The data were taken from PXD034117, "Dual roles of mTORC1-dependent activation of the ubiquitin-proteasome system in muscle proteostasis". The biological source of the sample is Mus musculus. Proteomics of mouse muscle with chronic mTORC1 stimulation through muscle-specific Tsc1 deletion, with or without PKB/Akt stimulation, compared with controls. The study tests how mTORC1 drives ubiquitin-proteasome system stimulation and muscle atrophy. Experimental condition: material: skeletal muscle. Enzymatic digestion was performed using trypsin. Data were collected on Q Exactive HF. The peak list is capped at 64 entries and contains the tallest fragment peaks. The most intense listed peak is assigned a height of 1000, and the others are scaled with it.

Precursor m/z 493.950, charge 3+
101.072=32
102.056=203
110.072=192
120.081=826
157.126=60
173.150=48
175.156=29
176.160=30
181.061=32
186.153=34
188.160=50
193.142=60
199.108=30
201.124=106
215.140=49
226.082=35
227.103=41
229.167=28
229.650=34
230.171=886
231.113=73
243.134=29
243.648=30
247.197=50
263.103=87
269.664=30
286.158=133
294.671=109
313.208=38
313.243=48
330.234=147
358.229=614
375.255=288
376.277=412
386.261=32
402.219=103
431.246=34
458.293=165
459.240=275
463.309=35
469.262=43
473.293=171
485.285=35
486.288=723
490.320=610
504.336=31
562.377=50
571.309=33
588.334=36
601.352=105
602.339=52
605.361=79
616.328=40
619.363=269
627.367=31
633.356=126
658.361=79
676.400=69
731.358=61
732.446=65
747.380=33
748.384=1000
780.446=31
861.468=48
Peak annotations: {"376.277": "y1", "490.320": "y2", "619.363": "y3", "732.446": "y4", "358.229": "b1", "486.288": "b2", "633.356": "b3", "748.384": "b4", "861.468": "b5", "473.293": "y2-NH3", "601.352": "y3-H2O", "602.339": "y3-NH3", "469.262": "b2-NH3", "616.328": "b3-NH3", "731.358": "b4-NH3", "330.234": "a1", "458.293": "a2", "605.361": "a3", "215.140": "internal LE-CO", "243.134": "internal LE", "263.103": "internal FD", "101.072": "Imm-Q", "102.056": "Imm-E", "120.081": "Imm-F", "230.171": "intact tag"}
Possible sequences:
1. [TMT6plex]-QQFDLENK[TMT6plex] - 90%
Modifications: a TMT 6/10/11-plex tag on the N-terminus and a TMT 6/10/11-plex tag on K8
Chemical formula: C60[13C]8H108N14[15N]2O20
Calculated mass: 1478.8135 Da
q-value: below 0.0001
Source protein: Phosphoglucomutase-1 (Pgm1, Q9D0F9)
Order taken from the database: none